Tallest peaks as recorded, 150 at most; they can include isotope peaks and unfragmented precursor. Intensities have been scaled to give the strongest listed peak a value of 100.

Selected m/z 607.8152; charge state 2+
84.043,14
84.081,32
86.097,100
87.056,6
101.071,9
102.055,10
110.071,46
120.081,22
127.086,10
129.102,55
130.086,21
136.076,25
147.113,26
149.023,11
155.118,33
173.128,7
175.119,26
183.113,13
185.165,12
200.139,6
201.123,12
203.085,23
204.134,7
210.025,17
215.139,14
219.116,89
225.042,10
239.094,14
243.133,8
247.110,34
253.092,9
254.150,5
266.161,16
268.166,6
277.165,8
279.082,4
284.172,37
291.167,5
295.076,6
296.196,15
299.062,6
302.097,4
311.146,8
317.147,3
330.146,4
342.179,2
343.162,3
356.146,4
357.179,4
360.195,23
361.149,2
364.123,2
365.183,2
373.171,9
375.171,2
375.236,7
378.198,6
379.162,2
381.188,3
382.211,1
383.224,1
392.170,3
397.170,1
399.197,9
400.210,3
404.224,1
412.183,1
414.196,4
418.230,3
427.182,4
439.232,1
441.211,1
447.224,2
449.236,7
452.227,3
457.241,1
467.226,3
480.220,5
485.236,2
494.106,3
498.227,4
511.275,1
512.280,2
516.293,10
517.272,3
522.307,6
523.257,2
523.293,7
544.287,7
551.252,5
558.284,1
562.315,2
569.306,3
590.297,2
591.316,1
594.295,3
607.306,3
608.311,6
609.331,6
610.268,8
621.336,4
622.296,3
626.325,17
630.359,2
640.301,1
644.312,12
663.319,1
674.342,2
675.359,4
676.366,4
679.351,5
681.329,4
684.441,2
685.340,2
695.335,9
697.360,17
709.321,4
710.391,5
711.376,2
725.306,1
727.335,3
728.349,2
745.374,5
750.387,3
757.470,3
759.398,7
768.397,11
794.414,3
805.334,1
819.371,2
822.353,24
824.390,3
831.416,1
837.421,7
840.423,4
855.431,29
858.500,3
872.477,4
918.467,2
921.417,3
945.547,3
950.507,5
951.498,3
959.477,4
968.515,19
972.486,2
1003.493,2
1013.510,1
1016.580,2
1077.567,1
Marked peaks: {"147.113": "y1 +K", "284.172": "y2 +H", "399.197": "y3 +D", "512.280": "y4 +I", "569.306": "y5 +G", "626.325": "y6 +G", "697.360": "y7 +A", "768.397": "y8 +A", "855.431": "y9 +S", "968.515": "y10 +L", "247.110": "b2 +M(ox)V", "360.195": "b3 +L", "447.224": "b4 +S", "129.102": "y1-H2O", "130.086": "y1-NH3", "266.161": "y2-H2O", "381.188": "y3-H2O", "679.351": "y7-H2O", "750.387": "y8-H2O", "837.421": "y9-H2O", "950.507": "y10-H2O", "183.113": "b2-CH4SO", "296.196": "b3-CH4SO", "219.116": "a2", "173.128": "internal-LS-CO", "201.123": "internal-LS", "253.092": "internal-DH", "343.162": "internal-GGID", "84.081": "immonium K-NH3", "86.097": "immonium L/I", "110.071": "immonium H"}
Candidate: M(ox)VLSAAGGIDHK [confident, 99%]
Modified residues: oxidation on M1; Share of listed intensity explained: 50%; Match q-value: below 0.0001; Organism: Schistosoma mansoni; Observed mass: 1213.616 Da; Stretches of unproven order: M1-V2

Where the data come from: Sample organism: Schistosoma mansoni. Sample details: material: male head; time: adult, 45 days after mouse infection; sex: male. The digest was prepared with trypsin.